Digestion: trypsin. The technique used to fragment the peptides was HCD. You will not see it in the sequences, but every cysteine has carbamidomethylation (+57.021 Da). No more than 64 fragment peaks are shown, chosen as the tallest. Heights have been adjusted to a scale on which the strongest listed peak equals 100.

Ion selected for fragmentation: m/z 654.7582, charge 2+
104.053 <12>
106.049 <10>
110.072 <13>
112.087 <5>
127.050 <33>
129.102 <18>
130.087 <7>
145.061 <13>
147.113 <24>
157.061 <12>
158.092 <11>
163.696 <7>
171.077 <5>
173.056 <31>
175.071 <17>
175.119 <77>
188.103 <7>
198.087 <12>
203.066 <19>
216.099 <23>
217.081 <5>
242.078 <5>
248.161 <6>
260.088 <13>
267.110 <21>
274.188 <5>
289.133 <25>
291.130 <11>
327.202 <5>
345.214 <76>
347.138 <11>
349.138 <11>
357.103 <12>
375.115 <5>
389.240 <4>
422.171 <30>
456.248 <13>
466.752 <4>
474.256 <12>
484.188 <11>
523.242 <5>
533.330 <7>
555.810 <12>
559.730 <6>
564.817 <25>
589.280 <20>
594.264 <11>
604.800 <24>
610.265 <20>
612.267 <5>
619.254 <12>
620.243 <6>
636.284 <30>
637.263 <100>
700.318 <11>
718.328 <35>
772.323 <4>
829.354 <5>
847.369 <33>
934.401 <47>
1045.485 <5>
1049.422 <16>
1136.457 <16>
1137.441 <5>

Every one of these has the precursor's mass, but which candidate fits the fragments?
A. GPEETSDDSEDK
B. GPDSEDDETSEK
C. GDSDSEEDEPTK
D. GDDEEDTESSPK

GDSDSEEDEPTK (C). b and y ions with a match: 1 for A, 1 for B, 13 for C and 3 for D.

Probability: 0.99
Labelled peaks: 129.102 = y1-H2O, 130.087 = y1-NH3, 145.061 = a2, 147.113 = y1, 173.056 = b2, 242.078 = b3-H2O, 248.161 = y2, 260.088 = b3, 327.202 = y3-H2O, 345.214 = y3, 357.103 = b4-H2O, 375.115 = b4, 456.248 = y4-H2O, 474.256 = y4, 559.730 = y10-H2O^2, 589.280 = y5, 700.318 = y6-H2O, 718.328 = y6, 829.354 = y7-H2O, 847.369 = y7, 934.401 = y8, 1049.422 = y9, 1136.457 = y10